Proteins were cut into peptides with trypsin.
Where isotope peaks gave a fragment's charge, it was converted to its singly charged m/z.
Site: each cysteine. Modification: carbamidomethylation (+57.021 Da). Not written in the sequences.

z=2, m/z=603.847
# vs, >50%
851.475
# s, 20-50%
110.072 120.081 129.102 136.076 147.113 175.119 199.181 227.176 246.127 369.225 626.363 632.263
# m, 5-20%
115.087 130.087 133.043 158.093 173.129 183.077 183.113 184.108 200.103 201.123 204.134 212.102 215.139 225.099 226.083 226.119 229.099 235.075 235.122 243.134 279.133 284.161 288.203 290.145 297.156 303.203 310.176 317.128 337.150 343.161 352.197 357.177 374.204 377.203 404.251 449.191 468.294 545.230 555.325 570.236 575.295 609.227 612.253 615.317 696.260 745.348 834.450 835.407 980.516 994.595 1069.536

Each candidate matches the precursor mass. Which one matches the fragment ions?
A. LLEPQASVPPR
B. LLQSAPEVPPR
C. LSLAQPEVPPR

A, sequence LLEPQASVPPR. Totals of matched b and y ions: 8 for A, 5 for B and 4 for C.

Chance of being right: 99%
Assignments: 158.093 -> y1-NH3, 175.119 -> y1, 199.181 -> a2, 227.176 -> b2, 284.161 -> int. SVP, 297.156 -> int. PQA, 352.197 -> y3-NH3, 369.225 -> y3, 468.294 -> y4, 555.325 -> y5, 626.363 -> y6, 834.450 -> y8-NH3, 851.475 -> y8, 980.516 -> y9